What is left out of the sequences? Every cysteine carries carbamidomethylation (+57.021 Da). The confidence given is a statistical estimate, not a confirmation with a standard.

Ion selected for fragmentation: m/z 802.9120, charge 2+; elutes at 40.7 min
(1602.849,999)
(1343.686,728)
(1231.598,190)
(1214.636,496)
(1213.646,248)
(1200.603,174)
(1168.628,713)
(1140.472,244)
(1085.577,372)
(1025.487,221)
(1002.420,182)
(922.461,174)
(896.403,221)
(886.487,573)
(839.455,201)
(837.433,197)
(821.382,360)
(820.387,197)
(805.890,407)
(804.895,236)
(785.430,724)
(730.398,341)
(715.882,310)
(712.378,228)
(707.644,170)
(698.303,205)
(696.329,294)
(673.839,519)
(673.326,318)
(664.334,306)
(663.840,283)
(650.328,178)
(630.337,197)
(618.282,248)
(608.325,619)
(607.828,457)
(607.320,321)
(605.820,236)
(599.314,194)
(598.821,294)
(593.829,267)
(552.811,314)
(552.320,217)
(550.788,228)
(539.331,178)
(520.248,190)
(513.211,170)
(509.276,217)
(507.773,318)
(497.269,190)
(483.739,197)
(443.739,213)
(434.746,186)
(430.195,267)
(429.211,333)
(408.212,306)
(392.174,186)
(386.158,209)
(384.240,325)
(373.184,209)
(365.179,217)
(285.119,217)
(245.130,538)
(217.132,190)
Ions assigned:
ion	m/z
y4	520.248
y7 +TQA	820.387
b7	785.430
b8 +T	886.487
b8++	443.739
b9++ +Q	507.773
b10 +A	1085.577
b11 +Q	1213.646
b11++	607.320
y11-NH3	1231.598
b8-H2O++	434.746
b11-NH3++	598.821
b12-H2O++	663.840
b12-NH3++	664.334
Hits: {"KLDDLSITQAQMLE": "45%"}
Precursor neutral mass: 1603.809 Da

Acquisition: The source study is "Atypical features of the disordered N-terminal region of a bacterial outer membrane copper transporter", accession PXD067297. Biological source: Caulobacter vibrioides NA1000. The sample: strain: NA1000; medium: PYE. The peptides come from proteins digested with trypsin. What were the spectra measured on? timsTOF Pro.